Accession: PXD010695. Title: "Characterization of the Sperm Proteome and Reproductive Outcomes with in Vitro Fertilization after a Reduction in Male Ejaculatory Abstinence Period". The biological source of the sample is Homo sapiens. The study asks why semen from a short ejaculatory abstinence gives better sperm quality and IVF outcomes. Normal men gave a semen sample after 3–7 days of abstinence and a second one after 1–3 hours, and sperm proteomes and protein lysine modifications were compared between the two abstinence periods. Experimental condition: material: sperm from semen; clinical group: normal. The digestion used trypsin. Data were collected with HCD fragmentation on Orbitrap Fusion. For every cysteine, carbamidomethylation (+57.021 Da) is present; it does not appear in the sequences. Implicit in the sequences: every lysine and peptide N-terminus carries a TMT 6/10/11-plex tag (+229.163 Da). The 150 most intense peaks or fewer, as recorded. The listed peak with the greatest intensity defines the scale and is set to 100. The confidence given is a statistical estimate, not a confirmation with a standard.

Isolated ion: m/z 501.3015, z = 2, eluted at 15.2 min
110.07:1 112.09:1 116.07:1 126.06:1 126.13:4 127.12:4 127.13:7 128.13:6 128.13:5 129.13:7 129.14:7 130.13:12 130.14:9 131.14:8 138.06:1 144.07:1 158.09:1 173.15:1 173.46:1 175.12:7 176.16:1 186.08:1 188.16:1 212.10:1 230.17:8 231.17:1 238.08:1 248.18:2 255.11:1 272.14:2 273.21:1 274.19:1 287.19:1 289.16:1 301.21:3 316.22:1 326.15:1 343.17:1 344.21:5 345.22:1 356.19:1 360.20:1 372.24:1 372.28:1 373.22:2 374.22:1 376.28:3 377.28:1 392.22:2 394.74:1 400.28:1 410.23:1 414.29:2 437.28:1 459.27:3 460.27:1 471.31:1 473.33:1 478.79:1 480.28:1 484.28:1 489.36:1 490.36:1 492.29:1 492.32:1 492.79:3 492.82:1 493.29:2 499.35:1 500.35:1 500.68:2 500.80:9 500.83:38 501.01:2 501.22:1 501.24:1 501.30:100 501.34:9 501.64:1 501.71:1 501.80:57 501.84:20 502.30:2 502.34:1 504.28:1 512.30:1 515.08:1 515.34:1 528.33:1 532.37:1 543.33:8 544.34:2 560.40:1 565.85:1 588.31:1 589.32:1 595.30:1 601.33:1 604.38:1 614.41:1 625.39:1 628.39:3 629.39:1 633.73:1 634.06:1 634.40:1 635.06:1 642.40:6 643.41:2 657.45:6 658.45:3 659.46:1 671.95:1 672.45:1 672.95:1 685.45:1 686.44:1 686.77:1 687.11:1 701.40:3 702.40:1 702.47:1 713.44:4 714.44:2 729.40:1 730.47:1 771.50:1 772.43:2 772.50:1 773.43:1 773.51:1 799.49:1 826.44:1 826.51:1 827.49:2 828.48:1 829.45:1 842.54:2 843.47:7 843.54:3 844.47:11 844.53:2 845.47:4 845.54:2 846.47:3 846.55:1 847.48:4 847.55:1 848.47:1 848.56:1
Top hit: ALEVANR (high)
Molecular formula: C40[13C]4H77N12[15N]O13
Precursor error: +1.6 ppm
Share of listed intensity explained: 47%
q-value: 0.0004
Precursor neutral mass: 1000.588 Da
Order not fixed by the main ion series: none
Fragment matches: Imm-R-17 at 112.09, reporter ion at 126.13, reporter ion at 127.12, reporter ion at 127.13, reporter ion at 128.13, reporter ion at 128.13, reporter ion at 129.13, reporter ion at 129.14, reporter ion at 130.13, reporter ion at 130.14, reporter ion at 131.14, y1-17 at 158.09, y1 at 175.12, intact tag at 230.17, intact tag iso1 at 231.17, y2-17 at 272.14, a1 at 273.21, y2 at 289.16, b1 at 301.21, y3-17 at 343.17, y3 at 360.20, b2 at 414.29, y4 at 459.27, y4 iso1 at 460.27, precursor-18^2 at 492.29, precursor-17^2 at 492.79, precursor-17^2 iso1 at 493.29, precursor^2 at 501.30, a3 at 515.34, b3 at 543.33, b3 iso1 at 544.34, y5 at 588.31, y5 iso1 at 589.32, a4 at 614.41, b4 at 642.40, b4 iso1 at 643.41, y6 at 701.40, y6 iso1 at 702.40, b5 at 713.44, b5 iso1 at 714.44